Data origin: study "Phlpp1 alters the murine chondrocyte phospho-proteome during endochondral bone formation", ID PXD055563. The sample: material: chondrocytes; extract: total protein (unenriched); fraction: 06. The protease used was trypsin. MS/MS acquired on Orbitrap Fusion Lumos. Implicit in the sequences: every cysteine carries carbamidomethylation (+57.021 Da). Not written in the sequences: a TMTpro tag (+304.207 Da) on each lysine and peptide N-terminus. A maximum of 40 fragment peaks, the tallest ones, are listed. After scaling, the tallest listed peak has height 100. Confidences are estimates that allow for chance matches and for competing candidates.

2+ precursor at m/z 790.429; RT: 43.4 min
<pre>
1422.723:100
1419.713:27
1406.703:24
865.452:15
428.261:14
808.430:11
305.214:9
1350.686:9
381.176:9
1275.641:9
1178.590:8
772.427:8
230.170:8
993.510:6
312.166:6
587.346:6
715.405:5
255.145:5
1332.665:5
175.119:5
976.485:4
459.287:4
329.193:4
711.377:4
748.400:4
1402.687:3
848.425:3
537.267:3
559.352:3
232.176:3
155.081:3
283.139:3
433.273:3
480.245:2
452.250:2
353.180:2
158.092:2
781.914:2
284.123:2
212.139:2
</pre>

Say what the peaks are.
y1 +R = 175.119, y3 +GP = 329.193, y4 +V = 428.261, y7 +PGE = 711.377, y8 +P = 808.430, y9 +G = 865.452, y10 +Q = 993.510, y12 +GQ = 1178.590, b2 +PG = 459.287, b3 +Q = 587.346, b4 +Q = 715.405, b5 +G = 772.427, y1-NH3 = 158.092, y2-NH3 = 255.145, y3-NH3 = 312.166, y9-NH3 = 848.425, y10-NH3 = 976.485, a3 = 559.352, p-NH3^2+ = 781.914, QGP internal = 283.139, PGE internal = 284.123, PPGE internal = 381.176, PPGEV internal = 480.245, PPGEVG internal = 537.267, tag ion = 305.214

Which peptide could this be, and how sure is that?
PGQQGPPGEVGPR [firm]

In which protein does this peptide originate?
Collagen alpha-1(IX) chain (Col9a1, Q05722), residues 606 to 618.

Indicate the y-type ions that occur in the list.
y1, y3, y4, y7, y8, y9, y10 and y12.

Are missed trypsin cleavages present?
None present.